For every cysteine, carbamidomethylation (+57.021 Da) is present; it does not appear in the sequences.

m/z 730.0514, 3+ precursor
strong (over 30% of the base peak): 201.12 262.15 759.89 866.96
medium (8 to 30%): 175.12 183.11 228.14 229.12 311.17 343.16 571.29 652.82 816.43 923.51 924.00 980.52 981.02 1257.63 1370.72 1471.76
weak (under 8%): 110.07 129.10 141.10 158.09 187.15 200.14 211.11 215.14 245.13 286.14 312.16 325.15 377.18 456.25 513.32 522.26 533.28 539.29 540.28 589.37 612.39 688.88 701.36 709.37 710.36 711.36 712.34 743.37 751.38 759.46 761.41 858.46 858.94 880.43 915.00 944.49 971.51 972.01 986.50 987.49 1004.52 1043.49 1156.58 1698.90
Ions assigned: 175.12 y1 +R; 262.15 y2 +S; 377.18 y3 +D; 533.28 y4 +R; 1004.52 y9; 571.29 y10 2+ +H; 652.82 y11 2+ +Y; 709.37 y12 2+ +L; 759.89 y13 2+ +T; 816.43 y14 2+ +I; 866.96 y15 2+ +T; 923.51 y16 2+ +L; 980.52 y17 2+ +N; 229.12 b2 +DL; 343.16 b3 +N; 456.25 b4 +L; 158.09 y1-NH3; 245.13 y2-NH3; 987.49 y9-NH3; 751.38 y13-NH3 2+; 971.51 y17-H2O 2+; 972.01 y17-NH3 2+; 211.11 b2-H2O; 325.15 b3-H2O; 539.29 b5-H2O; 201.12 a2; 187.15 internal-LT-CO; 200.14 internal-LN-CO; 215.14 internal-LT; 228.14 internal-LN; 110.07 imm H; 981.02 y17 2+ isotope
Likeliest peptide: DLNLTITLYHGSVVERDSR
Posterior probability: 99%
Mods: none
Chemical formula: C94H154N28O32
Calculated monoisotopic mass: 2187.1284 Da
Error: +1.8 ppm
Matched intensity: 73%
Bond coverage: 13 of 18
Taxon: Homo sapiens
Precursor neutral mass: 2187.132 Da

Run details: The sample originates from Homo sapiens. Protease for the digest: trypsin. Fragmentation = HCD.